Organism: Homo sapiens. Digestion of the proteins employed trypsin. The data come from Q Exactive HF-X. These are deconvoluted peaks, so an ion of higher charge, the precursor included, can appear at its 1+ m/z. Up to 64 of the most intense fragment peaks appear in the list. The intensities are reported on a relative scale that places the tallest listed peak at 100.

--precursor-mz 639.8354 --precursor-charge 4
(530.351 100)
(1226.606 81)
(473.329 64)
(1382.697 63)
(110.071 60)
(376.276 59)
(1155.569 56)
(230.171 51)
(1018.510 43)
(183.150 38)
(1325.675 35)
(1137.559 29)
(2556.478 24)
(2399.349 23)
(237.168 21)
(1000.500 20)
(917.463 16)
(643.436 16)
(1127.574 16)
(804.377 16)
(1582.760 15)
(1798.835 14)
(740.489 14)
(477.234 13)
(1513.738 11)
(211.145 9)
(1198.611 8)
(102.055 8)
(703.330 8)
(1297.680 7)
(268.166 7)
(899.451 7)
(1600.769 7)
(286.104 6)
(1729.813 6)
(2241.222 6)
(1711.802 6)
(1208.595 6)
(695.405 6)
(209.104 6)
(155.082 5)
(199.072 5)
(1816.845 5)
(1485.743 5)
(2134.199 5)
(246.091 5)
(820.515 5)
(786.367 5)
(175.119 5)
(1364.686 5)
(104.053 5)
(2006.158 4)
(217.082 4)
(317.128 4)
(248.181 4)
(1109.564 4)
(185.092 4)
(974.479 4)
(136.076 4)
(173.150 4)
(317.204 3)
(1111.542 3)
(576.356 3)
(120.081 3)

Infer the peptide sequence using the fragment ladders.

Taking the precursor at m/z 639.8354 with its charge of 4+, we get a neutral mass of 2555.312 Da.

y ladder, read from the C-terminal end, beginning with water plus a proton (19.018):
y1 376.276: +357.258 = K(+229.16)
y2 473.329: +97.053 = P
y3 530.351: +57.022 = G
y4 643.436: +113.085 = L/I
y5 740.489: +97.053 = P
Delta (MH+ - last y): 1815.83 = a gap that this step does not resolve

b series | from N-terminus | start H+ (1.007):
b1 317.204: +316.197 = S with the terminal +229.16
b2 477.234: +160.030 = C(+57.02)
b4 703.330: +226.096 = a gap consistent with E + P
b5 804.377: +101.047 = T
b6 917.463: +113.086 = L/I
b7 1018.510: +101.047 = T
b8 1155.569: +137.059 = H
b9 1226.606: +71.037 = A
b10 1325.675: +99.069 = V
b11 1382.697: +57.022 = G
b12 1513.738: +131.041 = M
b13 1600.769: +87.031 = S
b14 1729.813: +129.044 = E
b15 1816.845: +87.032 = S

Result: [TMT6plex]-SC[Carbamidomethyl][226.096]TLTHAVGMSESPLGPK[TMT6plex], incomplete where a mass is shown. L = Leu or Ile.

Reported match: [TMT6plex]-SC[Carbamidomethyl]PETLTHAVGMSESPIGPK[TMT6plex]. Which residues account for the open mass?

Gap 226.096 -> PE (226.095)
Peptide mass: 2555.313 Da (calculated).

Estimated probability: 0.99
Ion assignments:
530.35 y3+
1226.61 b9+
473.33 y2+
1382.70 b11+
110.07 imm H
376.28 y1+
1155.57 b8+
230.17 cleaved tag
1018.51 b7+
183.15 int(PI-CO)
1325.68 b10+
1137.56 b8-H2O+
237.17 y2++
1000.50 b7-H2O+
917.46 b6+
643.44 y4+
1127.57 a8+
804.38 b5+
1582.76 b13-H2O+
1798.84 b15-H2O+
740.49 y5+
477.23 b2+
1513.74 b12+
211.15 int(PI)
1198.61 a9+
102.06 imm E
703.33 b4+
1297.68 a10+
268.17 int(PIG)
899.45 b6-H2O+
1600.77 b13+
1729.81 b14+
1711.80 b14-H2O+
1208.60 b9-H2O+
209.10 int(HA)
155.08 int(GP)
199.07 int(SE-H2O)
1816.85 b15+
1485.74 a12+
786.37 b5-H2O+
1364.69 b11-H2O+
104.05 imm M
217.08 int(SE)
185.09 int(SP)
317.20 b1+